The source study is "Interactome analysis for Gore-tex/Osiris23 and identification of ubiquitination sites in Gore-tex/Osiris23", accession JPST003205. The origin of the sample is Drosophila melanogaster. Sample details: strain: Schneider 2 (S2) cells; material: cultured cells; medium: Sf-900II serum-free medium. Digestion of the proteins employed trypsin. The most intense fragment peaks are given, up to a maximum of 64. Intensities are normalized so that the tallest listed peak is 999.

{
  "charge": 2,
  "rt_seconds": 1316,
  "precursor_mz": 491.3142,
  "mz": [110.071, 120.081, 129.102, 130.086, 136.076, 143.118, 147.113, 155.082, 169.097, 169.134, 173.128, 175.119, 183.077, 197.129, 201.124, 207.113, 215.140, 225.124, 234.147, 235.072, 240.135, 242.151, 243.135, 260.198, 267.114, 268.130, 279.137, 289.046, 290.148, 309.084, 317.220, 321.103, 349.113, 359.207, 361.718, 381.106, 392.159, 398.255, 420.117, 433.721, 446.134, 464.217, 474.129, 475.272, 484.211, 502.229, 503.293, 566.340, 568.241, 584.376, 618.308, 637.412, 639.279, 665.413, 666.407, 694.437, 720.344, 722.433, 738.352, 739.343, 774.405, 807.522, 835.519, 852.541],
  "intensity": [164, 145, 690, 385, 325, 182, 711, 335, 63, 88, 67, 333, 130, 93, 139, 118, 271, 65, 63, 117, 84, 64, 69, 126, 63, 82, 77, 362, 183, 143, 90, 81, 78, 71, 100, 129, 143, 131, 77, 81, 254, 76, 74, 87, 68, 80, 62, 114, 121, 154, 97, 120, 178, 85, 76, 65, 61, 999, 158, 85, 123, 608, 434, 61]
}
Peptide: LQRPAVGIK
Estimated confidence: 99%
Runners-up: -
Mods: none; Molecular formula: C44H80N14O11; Calculated mass: 980.6131 Da; Precursor mass error: +0.8 ppm; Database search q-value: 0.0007; From protein: Coatomer subunit alpha (alphaCOP, O77285); Location: 1004-1012; Taxon: Drosophila melanogaster; Neutral mass: 980.614 Da; Order taken from the database: L1-Q2, P4-A5
Matched peaks: 129.102 [y1-H2O], 130.086 [y1-NH3], 147.113 [y1], 225.124 [b2-NH3], 242.151 [b2], 260.198 [y2], 317.220 [y3], 361.718 [b7^2], 398.255 [b3], 566.340 [b5], 584.376 [y6], 637.412 [a6], 665.413 [b6], 694.437 [a7], 722.433 [b7], 807.522 [a8], 835.519 [b8]